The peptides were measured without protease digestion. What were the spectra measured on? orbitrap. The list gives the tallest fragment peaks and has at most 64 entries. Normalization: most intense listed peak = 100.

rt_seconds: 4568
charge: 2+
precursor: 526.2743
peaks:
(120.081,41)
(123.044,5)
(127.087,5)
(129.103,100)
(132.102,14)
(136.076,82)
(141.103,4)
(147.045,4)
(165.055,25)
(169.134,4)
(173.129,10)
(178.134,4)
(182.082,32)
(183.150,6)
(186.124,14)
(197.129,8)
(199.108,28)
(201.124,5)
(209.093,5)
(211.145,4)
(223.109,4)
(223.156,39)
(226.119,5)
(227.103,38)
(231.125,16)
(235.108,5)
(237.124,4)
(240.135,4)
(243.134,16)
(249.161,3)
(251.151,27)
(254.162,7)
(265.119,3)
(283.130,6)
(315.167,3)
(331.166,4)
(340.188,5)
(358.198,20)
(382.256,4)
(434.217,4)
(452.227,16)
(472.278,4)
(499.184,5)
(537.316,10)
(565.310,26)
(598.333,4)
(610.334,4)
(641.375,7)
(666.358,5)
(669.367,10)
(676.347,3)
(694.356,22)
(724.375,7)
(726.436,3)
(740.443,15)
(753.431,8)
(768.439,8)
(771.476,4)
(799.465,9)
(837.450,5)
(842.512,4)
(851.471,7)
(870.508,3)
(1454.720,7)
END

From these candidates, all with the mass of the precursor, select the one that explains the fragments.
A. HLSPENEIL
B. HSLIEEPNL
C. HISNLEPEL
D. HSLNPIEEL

HISNLEPEL, choice C. b and y ions matched in the spectrum: 2 for A, 1 for B, 6 for C and 2 for D.

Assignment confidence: confident
Assigned peaks:
  132.102 y(1)
  358.198 y(3)
  251.151 b(2)
  452.227 b(4)
  565.310 b(5)
  694.356 b(6)
  243.134 y(2)-H2O
  340.188 y(3)-H2O
  434.217 b(4)-H2O
  676.347 b(6)-H2O
  223.156 a(2)
  537.316 a(5)
  666.358 a(6)
  315.167 int. ISN